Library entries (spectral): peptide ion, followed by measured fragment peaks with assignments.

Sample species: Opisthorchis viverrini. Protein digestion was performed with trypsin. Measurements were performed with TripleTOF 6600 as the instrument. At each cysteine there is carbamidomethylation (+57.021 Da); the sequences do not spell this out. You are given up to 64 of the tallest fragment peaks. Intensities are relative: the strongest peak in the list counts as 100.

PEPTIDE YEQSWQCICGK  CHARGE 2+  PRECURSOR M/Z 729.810
- 101.074:17.4
- 130.085:8.7 [y1-NH3]
- 136.074:77.5 [immonium Y]
- 147.123:13.1
- 159.091:11.6 [immonium W]
- 186.129:8.7
- 202.092:14.0
- 204.134:37.2 [y2]
- 204.152:14.5
- 240.090:9.5
- 265.113:40.5 [a2]
- 265.141:14.8
- 293.112:52.1 [b2]
- 345.136:8.7 [internal EQS]
- 364.159:55.0 [y3]
- 364.195:17.4
- 402.178:11.6 [internal QSW]
- 403.188:8.7
- 421.159:17.4
- 421.187:17.4
- 437.196:9.0
- 476.211:8.7 [y7^2+]
- 477.244:31.8 [y4]
- 480.234:8.7
- 490.193:21.8 [b4-H2O]
- 508.203:35.5 [b4]
- 531.201:8.7
- 574.752:49.2 [y9-H2O^2+]
- 583.764:34.7 [y9^2+]
- 584.246:14.5
- 630.766:11.2
- 637.262:42.1
- 637.290:40.5 [y5]
- 666.292:11.6
- 694.312:17.4
- 711.796:8.8
- 721.298:18.2 [prec-NH3^2+]
- 747.328:11.6
- 748.302:29.0 [y6-NH3]
- 748.361:11.6
- 765.330:47.9 [y6]
- 765.375:20.3
- 766.360:14.5
- 822.320:14.1
- 951.366:15.5
- 951.408:40.5 [y7]
- 951.442:55.0
- 951.464:14.5
- 982.359:14.5 [b7]
- 1038.382:26.0
- 1038.424:51.4
- 1038.439:92.0 [y8]
- 1038.469:52.2
- 1038.501:54.9
- 1077.448:10.2 [b8-H2O]
- 1149.456:23.2 [y9-NH3]
- 1149.507:26.0
- 1166.453:17.4
- 1166.517:100.0 [y9]
- 1260.527:8.8
- 1295.542:10.2 [y10]
- 1353.604:11.6
- 1458.641:37.7
- 1458.745:40.6
Estimated probability: 99%

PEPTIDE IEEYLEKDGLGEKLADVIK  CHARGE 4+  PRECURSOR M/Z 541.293
- 102.053:27.8
- 129.103:66.7 [y1-H2O]
- 133.089:22.2
- 147.117:33.3
- 195.128:18.2
- 215.135:55.6 [a2]
- 215.156:27.8
- 243.136:77.8 [b2]
- 277.159:21.3
- 359.263:18.3 [y3]
- 375.185:16.7
- 404.142:18.2
- 490.278:23.8
- 499.286:16.8
- 545.337:34.9 [y5]
- 598.006:27.8
- 634.669:33.3
- 635.023:29.3
- 640.675:38.9 [y17^3+]
- 640.706:44.4
- 641.017:100.0
- 658.393:27.8
- 658.432:50.1
- 677.689:55.6
- 678.033:61.1
- 683.678:44.4
- 683.709:77.8 [y18^3+]
- 684.017:72.0
- 684.362:40.9
- 690.387:33.5
- 693.420:27.0
- 693.899:22.2
- 780.409:12.6
- 786.534:16.8
- 803.456:21.3
- 810.862:12.6
- 814.469:28.3 [y15^2+]
- 814.957:18.2
- 855.467:14.1
- 867.411:12.6
- 895.999:18.2 [y16^2+]
- 896.493:33.3 [y16^2+ iso1]
- 942.982:11.1 [b17-H2O^2+]
- 946.393:11.1
- 952.477:11.1
- 957.451:41.9
- 972.568:16.7 [y9]
- 1081.568:72.3
- 1133.561:11.1
- 1134.536:18.2
- 1257.688:11.1 [y12]
- 1514.845:27.8 [y14]
Estimated probability: 99%

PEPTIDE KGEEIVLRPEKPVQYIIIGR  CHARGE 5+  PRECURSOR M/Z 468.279
- 129.101:20.1
- 130.112:6.6
- 136.071:18.9
- 136.081:13.3
- 137.080:9.4
- 157.097:17.7
- 158.095:9.4 [y1-NH3]
- 169.135:12.1
- 175.116:15.2 [y1]
- 175.124:9.2
- 197.130:7.1
- 215.115:5.9 [y2-NH3]
- 232.139:37.7 [y2]
- 315.169:9.4 [b3]
- 345.224:100.0 [y3]
- 390.228:8.3
- 444.205:28.3 [b4]
- 444.233:8.3
- 458.292:19.9
- 458.315:64.6 [y4]
- 500.359:11.8
- 501.360:11.9
- 520.312:5.9
- 535.308:7.7 [b14^3+]
- 539.279:6.2 [b5-H2O]
- 552.661:7.1
- 557.281:13.0
- 557.325:8.9
- 558.321:7.4
- 571.389:11.0 [y5]
- 580.332:7.1
- 580.697:7.4
- 583.670:9.4
- 583.995:17.7
- 589.651:13.0
- 589.686:9.4
- 590.001:11.8
- 594.356:20.1
- 594.371:7.1 [y15^3+]
- 594.385:8.3
- 594.702:22.4
- 595.027:8.6
- 612.696:8.0
- 615.380:14.2
- 627.356:16.5 [b16^3+]
- 695.907:6.5
- 734.449:14.3 [y6]
- 778.448:18.9
- 779.431:15.7
- 779.453:40.5
- 779.479:13.3
- 802.956:7.4
- 834.469:5.9
- 862.490:9.8
- 925.559:9.8 [b8]
- 1223.705:5.9
- 1323.769:7.4
- 1391.772:6.5
- 1553.819:17.7
- 1588.913:8.6
- 1682.007:42.2 [y14]
- 1721.959:10.8
- 1852.069:29.5
- 1862.059:16.8 [b16-H2O]
Estimated probability: 99%

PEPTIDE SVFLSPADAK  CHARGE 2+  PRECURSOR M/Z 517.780
- 114.093:2.3
- 120.079:19.3 [immonium F]
- 159.112:63.0 [a2]
- 187.104:30.1
- 187.115:21.9
- 187.132:4.2
- 218.157:2.8
- 233.166:14.6
- 238.119:2.7
- 261.157:13.2
- 261.174:5.8
- 284.123:4.4
- 289.161:6.5
- 300.192:2.9
- 334.181:26.3 [b3]
- 348.196:2.8 [internal FLS]
- 371.156:3.5 [internal SPAD]
- 417.246:2.3
- 419.246:3.2
- 424.723:4.9 [y8^2+]
- 447.260:2.8 [b4]
- 483.257:3.2 [y5-H2O]
- 500.281:3.0
- 501.252:11.0
- 501.273:23.1 [y5]
- 501.300:8.3
- 506.595:3.9
- 570.299:3.5 [y6-H2O]
- 588.266:9.0
- 588.287:30.2
- 588.310:49.4 [y6]
- 588.331:14.1
- 588.351:4.8
- 684.343:2.3 [y7-NH3]
- 701.360:14.7
- 701.401:14.9 [y7]
- 701.437:4.2
- 702.331:2.8
- 702.383:5.6 [b7]
- 702.421:4.4
- 703.355:2.3
- 775.399:2.3
- 821.416:2.0
- 830.421:3.2
- 830.430:5.6 [y8-H2O]
- 830.507:2.3
- 848.407:8.9
- 848.431:19.9
- 848.461:100.0 [y8]
- 848.487:11.2
- 848.658:1.4
- 851.458:1.4
- 852.493:1.4
- 857.460:1.2
- 888.446:2.1 [b9]
- 1034.381:2.9
- 1645.799:1.7
- 1691.409:1.2
Estimated probability: 99%